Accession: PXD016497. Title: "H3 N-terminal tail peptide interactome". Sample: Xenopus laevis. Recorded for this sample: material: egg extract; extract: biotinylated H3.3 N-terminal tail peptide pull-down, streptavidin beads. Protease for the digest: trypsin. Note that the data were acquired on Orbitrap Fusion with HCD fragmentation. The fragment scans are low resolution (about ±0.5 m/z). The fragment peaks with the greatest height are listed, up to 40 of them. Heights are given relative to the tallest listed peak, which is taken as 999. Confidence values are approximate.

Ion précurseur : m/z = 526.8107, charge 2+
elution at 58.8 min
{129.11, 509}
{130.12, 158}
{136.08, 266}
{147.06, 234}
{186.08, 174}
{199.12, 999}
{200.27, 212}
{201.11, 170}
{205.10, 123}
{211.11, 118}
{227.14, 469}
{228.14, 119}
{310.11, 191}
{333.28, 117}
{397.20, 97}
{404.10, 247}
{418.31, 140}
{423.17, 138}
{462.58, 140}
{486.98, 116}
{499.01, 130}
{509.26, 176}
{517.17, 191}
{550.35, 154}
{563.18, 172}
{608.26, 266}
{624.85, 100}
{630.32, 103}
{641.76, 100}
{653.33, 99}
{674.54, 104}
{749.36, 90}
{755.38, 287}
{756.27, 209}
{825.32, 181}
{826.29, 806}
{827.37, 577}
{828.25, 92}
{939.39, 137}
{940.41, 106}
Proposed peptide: LLAFGQIYK
P(correct): 99%
Modified residues: none
Chemical formula: C52H81N11O12
Calculated monoisotopic mass: 1051.6066 Da
Error: +0.2 ppm
Share of listed intensity explained: 51%
Bond coverage: 7 of 8
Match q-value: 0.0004
Neutral mass: 1051.607 Da
Order not shown by the fragments: G5-Q6
Fragment assignments:
{129.11, 509} [y1-H2O]
{130.12, 158} [?]
{136.08, 266} [imm Y]
{147.06, 234} [y1]
{186.08, 174} [?]
{199.12, 999} [a2]
{200.27, 212} [?]
{201.11, 170} [?]
{205.10, 123} [?]
{211.11, 118} [?]
{227.14, 469} [b2]
{228.14, 119} [?]
{310.11, 191} [y2]
{333.28, 117} [?]
{397.20, 97} [?]
{404.10, 247} [?]
{418.31, 140} [?]
{423.17, 138} [y3]
{462.58, 140} [?]
{486.98, 116} [?]
{499.01, 130} [?]
{509.26, 176} [?]
{517.17, 191} [?]
{550.35, 154} [?]
{563.18, 172} [?]
{608.26, 266} [y5]
{624.85, 100} [?]
{630.32, 103} [b6]
{641.76, 100} [?]
{653.33, 99} [?]
{674.54, 104} [?]
{749.36, 90} [?]
{755.38, 287} [y6]
{756.27, 209} [?]
{825.32, 181} [?]
{826.29, 806} [y7]
{827.37, 577} [?]
{828.25, 92} [?]
{939.39, 137} [y8]
{940.41, 106} [y8 13C]